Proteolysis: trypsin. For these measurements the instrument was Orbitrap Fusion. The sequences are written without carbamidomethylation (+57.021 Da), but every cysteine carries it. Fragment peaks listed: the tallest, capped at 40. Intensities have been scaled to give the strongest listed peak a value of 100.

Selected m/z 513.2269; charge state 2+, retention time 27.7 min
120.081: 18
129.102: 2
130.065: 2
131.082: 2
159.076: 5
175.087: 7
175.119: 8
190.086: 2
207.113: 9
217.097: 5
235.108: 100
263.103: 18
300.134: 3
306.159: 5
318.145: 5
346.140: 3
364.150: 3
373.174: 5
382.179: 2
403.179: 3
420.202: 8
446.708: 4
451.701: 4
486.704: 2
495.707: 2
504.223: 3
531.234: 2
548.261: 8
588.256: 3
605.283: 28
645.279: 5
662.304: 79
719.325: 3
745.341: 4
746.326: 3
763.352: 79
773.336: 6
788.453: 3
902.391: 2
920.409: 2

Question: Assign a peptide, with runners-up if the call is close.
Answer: DFTGGQNMR, probability 99%

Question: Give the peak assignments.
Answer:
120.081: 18 [imm. F]
129.102: 2 [none]
130.065: 2 [none]
131.082: 2 [int(TG-CO)]
159.076: 5 [int(TG)]
175.087: 7 [none]
175.119: 8 [y1]
190.086: 2 [none]
207.113: 9 [none]
217.097: 5 [none]
235.108: 100 [a2]
263.103: 18 [b2]
300.134: 3 [none]
306.159: 5 [y2]
318.145: 5 [none]
346.140: 3 [b3-H2O]
364.150: 3 [b3]
373.174: 5 [y7-H2O 2+]
382.179: 2 [y7 2+]
403.179: 3 [y3-NH3]
420.202: 8 [y3]
446.708: 4 [y8-H2O 2+]
451.701: 4 [none]
486.704: 2 [none]
495.707: 2 [none]
504.223: 3 [precursor-H2O 2+]
531.234: 2 [y4-NH3]
548.261: 8 [y4]
588.256: 3 [y5-NH3]
605.283: 28 [y5]
645.279: 5 [y6-NH3]
662.304: 79 [y6]
719.325: 3 [none]
745.341: 4 [y7-H2O]
746.326: 3 [y7-NH3]
763.352: 79 [y7]
773.336: 6 [none]
788.453: 3 [none]
902.391: 2 [none]
920.409: 2 [none]

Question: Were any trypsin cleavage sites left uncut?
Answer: None present.

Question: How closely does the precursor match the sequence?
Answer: The calculated value is m/z 513.2271, and the resulting error is -0.4 ppm.

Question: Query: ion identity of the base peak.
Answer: m/z 235.108 represents a2, namely the first 2 residues (DF), charge 1+, minus CO.